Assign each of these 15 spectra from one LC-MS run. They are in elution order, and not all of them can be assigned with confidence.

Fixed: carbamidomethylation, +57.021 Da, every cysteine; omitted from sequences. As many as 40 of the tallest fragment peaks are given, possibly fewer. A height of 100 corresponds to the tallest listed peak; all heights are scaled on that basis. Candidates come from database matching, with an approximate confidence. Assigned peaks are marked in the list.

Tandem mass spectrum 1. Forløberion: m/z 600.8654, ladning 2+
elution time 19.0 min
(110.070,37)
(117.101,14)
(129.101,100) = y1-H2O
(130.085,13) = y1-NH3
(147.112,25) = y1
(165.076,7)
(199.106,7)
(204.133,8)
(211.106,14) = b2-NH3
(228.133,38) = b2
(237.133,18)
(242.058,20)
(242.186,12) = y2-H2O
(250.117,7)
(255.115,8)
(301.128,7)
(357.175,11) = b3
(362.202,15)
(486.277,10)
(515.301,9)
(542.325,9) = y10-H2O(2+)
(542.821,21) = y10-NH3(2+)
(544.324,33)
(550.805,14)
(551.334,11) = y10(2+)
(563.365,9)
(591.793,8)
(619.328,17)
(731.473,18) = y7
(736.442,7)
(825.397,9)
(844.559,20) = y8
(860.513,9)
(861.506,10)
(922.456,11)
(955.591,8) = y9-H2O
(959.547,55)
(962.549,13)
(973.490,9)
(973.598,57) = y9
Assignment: VQELKSAGKIK
How sure: near certain, 98%
Cleavages seen: 5 of 10
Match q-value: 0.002
Species: Flavobacterium johnsoniae

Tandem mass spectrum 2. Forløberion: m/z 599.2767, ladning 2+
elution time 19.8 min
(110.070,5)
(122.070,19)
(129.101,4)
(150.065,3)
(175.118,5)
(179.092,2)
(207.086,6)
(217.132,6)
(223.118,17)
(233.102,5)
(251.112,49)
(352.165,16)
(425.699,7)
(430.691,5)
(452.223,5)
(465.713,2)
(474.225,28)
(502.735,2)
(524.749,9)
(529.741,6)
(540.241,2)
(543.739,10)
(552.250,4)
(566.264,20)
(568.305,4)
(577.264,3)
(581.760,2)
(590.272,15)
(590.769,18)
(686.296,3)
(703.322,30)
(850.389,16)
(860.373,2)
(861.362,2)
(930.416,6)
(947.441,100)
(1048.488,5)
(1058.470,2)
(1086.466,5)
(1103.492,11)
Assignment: unknown

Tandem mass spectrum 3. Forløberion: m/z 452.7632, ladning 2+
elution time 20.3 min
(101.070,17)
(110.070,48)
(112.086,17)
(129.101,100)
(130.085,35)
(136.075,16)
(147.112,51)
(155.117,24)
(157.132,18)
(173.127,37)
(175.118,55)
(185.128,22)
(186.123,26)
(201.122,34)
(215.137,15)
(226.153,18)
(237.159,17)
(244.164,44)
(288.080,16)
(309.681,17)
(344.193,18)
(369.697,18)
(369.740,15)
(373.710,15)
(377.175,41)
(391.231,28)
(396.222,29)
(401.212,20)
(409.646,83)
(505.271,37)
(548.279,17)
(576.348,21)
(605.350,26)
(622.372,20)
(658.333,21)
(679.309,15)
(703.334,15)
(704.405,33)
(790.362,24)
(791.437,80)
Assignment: unassigned

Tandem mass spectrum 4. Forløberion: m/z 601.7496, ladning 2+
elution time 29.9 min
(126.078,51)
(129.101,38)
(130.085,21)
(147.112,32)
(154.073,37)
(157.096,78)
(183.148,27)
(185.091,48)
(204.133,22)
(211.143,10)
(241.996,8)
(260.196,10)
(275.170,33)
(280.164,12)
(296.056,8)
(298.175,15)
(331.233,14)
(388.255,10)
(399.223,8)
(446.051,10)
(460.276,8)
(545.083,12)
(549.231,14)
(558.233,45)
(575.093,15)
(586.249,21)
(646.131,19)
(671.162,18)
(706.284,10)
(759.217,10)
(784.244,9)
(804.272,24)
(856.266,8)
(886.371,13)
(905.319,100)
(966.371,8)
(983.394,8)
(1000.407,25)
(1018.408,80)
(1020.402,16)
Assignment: unassigned

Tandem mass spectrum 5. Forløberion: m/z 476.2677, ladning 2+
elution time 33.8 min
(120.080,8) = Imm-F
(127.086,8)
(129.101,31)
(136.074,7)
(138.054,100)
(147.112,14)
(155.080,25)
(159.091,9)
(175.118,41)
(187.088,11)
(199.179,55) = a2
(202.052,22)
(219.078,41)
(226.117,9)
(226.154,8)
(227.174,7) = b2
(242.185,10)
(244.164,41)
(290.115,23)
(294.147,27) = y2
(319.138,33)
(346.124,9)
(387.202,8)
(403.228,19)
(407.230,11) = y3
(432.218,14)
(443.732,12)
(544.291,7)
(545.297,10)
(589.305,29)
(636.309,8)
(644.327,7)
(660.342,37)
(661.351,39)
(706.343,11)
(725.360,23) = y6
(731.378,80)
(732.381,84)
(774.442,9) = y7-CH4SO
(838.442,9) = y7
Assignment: ILGNFLKM(ox)
How sure: likely, 70%
Alternatives: something else [long shot, 30%]

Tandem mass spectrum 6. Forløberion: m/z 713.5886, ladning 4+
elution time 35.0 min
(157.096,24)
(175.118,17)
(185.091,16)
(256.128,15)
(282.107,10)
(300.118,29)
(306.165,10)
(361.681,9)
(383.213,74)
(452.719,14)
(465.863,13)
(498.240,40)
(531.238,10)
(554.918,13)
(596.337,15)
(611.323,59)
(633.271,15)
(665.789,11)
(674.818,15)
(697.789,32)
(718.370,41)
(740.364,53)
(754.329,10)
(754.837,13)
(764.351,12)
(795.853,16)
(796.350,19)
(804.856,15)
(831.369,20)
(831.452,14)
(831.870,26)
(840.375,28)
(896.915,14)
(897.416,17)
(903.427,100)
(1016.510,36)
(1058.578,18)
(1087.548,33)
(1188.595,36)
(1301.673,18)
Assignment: no reliable match

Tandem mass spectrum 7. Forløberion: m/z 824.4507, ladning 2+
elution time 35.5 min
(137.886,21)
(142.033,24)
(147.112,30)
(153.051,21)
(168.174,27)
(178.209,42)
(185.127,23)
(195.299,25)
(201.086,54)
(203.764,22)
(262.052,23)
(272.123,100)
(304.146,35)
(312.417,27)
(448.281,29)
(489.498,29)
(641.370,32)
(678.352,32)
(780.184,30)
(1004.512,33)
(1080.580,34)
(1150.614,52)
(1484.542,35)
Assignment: no reliable match

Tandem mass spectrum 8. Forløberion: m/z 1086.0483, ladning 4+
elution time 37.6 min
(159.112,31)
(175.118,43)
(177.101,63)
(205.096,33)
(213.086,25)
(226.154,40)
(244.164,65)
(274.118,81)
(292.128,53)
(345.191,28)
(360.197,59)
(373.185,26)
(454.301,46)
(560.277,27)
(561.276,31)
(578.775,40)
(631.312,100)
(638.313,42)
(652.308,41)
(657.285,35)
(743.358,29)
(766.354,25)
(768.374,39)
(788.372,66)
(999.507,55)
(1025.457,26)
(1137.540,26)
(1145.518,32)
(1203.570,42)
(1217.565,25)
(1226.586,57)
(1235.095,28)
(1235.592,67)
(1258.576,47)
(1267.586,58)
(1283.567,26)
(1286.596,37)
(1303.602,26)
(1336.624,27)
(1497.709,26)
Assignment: unidentified
Some peaks fit a peptide that may have been co-isolated: GFSVETTPFGSIENQVIM(ox)M(ox)KEEHAAEGQR, charge 3, m/z 1085.50; its peaks: y1 175.118, b2 205.096, b3 292.128, y3 360.197, y5 560.277, y6 631.312, y7 768.374

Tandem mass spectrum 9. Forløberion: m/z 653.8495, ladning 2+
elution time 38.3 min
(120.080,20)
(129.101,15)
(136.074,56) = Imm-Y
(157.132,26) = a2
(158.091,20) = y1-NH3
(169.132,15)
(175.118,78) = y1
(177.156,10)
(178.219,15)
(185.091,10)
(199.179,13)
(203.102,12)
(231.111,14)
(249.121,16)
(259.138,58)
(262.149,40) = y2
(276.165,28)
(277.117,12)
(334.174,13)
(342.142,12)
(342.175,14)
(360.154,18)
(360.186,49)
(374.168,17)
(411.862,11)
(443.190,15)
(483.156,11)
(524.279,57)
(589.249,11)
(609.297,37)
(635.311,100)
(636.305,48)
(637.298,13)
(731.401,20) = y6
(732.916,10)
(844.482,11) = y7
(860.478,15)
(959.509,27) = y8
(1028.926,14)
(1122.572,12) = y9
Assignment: AIYDLQLIDSR
How sure: very likely, 95%
Cleavages seen: 6 of 10
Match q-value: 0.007
Species: Flavobacterium johnsoniae

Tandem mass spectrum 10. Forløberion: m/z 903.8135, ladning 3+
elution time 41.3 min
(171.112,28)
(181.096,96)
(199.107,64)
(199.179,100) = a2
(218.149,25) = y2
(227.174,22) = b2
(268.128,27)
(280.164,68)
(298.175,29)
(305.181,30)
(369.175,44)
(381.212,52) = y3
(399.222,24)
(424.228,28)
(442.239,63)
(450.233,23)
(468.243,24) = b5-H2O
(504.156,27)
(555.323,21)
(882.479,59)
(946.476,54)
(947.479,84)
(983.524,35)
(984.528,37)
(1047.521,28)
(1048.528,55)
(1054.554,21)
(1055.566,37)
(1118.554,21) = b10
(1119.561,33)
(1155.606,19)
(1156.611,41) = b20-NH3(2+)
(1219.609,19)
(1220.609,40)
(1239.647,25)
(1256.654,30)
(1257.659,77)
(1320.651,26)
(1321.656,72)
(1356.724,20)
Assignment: LISGDEDIKFLGEEKEWLILYAK
How sure: toss-up, 50%
Alternatives: something else [toss-up, 50%]

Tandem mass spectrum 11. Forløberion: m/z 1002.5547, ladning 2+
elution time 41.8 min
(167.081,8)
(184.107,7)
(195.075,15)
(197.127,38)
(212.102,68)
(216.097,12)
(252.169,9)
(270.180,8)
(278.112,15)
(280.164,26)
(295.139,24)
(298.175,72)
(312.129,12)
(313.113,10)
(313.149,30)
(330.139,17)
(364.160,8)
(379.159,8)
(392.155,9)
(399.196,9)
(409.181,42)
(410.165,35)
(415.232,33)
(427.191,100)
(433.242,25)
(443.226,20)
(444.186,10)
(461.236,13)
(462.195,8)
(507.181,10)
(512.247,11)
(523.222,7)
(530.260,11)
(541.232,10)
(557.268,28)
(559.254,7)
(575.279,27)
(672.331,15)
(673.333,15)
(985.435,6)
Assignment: unknown

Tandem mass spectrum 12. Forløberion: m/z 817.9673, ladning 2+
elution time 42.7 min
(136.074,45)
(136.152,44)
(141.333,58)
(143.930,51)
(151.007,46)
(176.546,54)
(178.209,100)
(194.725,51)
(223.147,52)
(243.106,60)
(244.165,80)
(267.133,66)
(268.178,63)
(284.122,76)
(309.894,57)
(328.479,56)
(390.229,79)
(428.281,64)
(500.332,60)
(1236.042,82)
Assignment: unassigned

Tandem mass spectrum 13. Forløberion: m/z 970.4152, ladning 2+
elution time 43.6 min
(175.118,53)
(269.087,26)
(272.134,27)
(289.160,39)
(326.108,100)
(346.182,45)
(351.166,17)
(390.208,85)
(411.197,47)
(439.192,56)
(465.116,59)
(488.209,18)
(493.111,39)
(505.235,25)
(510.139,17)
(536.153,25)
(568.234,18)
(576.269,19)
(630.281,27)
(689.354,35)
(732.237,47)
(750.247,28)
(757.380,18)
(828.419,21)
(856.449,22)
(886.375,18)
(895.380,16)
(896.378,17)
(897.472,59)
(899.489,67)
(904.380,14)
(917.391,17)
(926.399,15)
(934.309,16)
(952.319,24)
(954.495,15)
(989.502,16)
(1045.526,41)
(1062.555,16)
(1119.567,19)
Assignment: not identified

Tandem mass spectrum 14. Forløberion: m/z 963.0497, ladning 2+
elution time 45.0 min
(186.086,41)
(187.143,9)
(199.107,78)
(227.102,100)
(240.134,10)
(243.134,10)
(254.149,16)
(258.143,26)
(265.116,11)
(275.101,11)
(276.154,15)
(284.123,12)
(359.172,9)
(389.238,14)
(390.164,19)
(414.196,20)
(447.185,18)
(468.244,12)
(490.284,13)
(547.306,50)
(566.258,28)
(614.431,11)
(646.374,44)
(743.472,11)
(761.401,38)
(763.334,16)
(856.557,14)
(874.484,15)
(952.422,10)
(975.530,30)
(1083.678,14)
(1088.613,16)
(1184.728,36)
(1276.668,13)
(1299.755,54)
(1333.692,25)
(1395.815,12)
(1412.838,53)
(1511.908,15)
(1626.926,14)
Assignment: no peptide assigned

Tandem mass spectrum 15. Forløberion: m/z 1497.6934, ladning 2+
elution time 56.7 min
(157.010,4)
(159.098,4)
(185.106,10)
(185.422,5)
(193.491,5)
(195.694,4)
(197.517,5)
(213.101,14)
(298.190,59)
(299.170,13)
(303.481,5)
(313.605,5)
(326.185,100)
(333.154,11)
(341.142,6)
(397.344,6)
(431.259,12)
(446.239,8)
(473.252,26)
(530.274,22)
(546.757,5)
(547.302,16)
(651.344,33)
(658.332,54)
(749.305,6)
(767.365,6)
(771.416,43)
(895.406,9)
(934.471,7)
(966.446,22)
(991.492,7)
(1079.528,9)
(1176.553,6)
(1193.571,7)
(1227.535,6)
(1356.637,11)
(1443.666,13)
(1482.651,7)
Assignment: unknown

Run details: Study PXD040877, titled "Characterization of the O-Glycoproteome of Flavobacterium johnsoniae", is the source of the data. Organism(s): Flavobacterium johnsoniae UW101. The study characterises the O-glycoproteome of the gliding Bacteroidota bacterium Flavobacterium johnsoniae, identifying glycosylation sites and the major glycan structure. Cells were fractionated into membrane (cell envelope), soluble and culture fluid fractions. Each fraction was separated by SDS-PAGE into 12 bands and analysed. Sample conditions: strain: UW101; material: soluble fraction; extract: SDS-PAGE gel bands, trypsin digest. Digestion was done with trypsin. Instrument = Orbitrap Fusion Lumos.